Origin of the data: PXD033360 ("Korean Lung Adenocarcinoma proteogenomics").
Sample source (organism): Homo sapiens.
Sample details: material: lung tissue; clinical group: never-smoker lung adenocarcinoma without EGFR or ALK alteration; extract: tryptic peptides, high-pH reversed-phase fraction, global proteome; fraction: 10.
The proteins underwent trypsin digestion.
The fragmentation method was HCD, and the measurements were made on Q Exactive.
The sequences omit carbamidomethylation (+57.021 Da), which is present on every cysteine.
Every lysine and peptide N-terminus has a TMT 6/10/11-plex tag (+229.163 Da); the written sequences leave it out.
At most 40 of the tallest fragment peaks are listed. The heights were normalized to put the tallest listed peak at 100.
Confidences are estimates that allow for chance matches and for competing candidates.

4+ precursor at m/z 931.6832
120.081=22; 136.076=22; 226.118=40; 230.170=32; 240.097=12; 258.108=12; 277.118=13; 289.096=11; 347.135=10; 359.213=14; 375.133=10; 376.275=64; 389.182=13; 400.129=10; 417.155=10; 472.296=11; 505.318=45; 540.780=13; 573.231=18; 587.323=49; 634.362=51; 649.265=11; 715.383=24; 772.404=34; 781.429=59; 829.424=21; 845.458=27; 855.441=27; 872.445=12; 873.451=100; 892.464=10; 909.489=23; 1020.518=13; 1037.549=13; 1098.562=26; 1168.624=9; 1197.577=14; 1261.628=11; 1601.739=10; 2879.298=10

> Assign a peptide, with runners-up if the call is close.
ELDQGTPQYMENMEQVFEQCQQFEEK
Est. probability: 99%

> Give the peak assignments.
y1 = 376.28; y2 = 505.32; y3 = 634.36; y4 = 781.43; y5 = 909.49; y6 = 1037.55; y7 = 1197.58; y10 = 1601.74; b1 = 359.21; b2 = 472.30; b3 = 587.32; b4 = 715.38; b5 = 772.40; b6 = 873.45; b8 = 1098.56; b9 = 1261.63; y5-NH3 = 892.46; y6-NH3 = 1020.52; b6-H2O = 855.44; a6 = 845.46; int. PQ = 226.12; int. EQ-H2O = 240.10; int. EQ = 258.11; int. FE = 277.12; int. QC = 289.10; int. MEN = 375.13; int. PQY = 389.18; int. QCQ = 417.16; int. PQYME = 649.27; immonium F = 120.08; immonium Y = 136.08; tag ion = 230.17

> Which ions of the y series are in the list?
y1, y2, y3, y4, y5, y6, y7 and y10.

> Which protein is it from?
Protein kinase C and casein kinase substrate in neurons protein 2 (PACSIN2, Q9UNF0), residues 214 to 239.